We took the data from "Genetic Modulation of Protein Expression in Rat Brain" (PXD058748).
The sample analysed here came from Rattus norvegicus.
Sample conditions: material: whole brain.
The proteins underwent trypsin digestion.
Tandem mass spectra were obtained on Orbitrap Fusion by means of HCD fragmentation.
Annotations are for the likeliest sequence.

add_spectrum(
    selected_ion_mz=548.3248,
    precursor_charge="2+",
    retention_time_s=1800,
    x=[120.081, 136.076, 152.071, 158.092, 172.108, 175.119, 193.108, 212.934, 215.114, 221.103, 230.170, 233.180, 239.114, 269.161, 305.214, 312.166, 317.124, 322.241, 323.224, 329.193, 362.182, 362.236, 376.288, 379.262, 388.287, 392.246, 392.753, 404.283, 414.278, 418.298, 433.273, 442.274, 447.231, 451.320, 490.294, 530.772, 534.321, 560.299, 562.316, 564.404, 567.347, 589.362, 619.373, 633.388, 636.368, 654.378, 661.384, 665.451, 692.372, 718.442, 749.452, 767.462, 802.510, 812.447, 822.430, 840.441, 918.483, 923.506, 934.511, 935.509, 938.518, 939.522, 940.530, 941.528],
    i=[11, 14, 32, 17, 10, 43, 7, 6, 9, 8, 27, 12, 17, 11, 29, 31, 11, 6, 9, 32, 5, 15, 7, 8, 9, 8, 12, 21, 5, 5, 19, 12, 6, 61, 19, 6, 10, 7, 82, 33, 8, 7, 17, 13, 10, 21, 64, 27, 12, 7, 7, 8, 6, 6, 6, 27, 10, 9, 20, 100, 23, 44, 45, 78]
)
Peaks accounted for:
- 175.119: y1 +R
- 329.193: y3 +PG
- 442.274: y4 +L
- 692.372: y6 +YS
- 404.283: b1 +(tmtpro)-V
- 567.347: b2 +Y
- 654.378: b3 +S
- 767.462: b4 +L
- 158.092: y1-NH3
- 215.114: y2-NH3
- 312.166: y3-NH3
- 636.368: b3-H2O
- 749.452: b4-H2O
- 376.288: a1
- 136.076: imm. Y
- 305.214: whole tag
What it could be:
1) (tmtpro)-VYSLPGR (low)
2) (tmtpro)-VYSIPGR (low)
Neutral mass: 1094.635 Da